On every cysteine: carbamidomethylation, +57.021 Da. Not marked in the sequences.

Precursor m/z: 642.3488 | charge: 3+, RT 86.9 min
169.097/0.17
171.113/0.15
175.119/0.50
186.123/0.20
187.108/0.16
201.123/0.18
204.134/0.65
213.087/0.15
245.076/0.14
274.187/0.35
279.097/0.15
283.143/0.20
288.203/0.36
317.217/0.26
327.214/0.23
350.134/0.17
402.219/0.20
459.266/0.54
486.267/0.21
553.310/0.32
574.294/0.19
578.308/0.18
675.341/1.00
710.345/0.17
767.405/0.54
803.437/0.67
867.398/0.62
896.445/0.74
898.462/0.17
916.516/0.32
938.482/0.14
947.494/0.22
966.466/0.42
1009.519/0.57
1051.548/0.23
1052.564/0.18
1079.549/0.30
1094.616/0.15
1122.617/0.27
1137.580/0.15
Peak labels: 175.119 -> y1 +R; 288.203 -> y2 +I; 459.266 -> y4 +GN; 574.294 -> y5 +D; 675.341 -> y6 +T; 803.437 -> y7 +K; 402.219 -> y7++; 916.516 -> y8 +L; 327.214 -> b3 +RAV; 553.310 -> b5 +PE; 767.405 -> b7 +VD; 896.445 -> b8 +E; 1009.519 -> b9 +L; 1122.617 -> b10 +L; 1094.616 -> a10; 171.113 -> internal-AV; 245.076 -> internal-DE
First choice: RAVPEVDELLKTDGNIR
Estimated confidence: 90%
Mods: none; Formula: C82H141N25O28; Error: -6.9 ppm; Matched intensity: 55%; Bonds covered: 11 of 16; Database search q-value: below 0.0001; Protein's organism: Ruegeria pomeroyi; Observed mass: 1924.025 Da; Order taken from the database: R1-V3, P4-E5, V6-D7, G14-N15

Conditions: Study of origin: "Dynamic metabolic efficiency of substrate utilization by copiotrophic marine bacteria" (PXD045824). The study's record names Alteromonas macleodii and Ruegeria pomeroyi DSS-3. Sample details: strain: DSS-3; material: cells; medium: acetate. Proteins were cut into peptides with trypsin. Instrument = Orbitrap Fusion.